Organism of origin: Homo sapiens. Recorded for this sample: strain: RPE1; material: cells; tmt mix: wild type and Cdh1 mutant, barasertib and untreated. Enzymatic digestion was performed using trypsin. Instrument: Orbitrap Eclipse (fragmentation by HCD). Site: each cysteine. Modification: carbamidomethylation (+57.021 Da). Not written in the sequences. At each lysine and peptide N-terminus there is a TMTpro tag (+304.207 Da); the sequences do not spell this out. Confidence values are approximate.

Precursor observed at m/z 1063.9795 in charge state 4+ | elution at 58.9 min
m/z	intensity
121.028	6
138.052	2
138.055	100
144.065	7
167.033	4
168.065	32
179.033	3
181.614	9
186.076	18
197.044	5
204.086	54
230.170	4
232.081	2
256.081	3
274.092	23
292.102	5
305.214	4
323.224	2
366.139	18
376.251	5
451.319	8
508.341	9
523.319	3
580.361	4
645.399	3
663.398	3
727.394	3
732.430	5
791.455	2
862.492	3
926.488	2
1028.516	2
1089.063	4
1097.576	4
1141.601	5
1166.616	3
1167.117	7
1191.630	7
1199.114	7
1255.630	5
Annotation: nothing assigned
Peptide candidates: unassigned
Precursor neutral mass: 4251.889 Da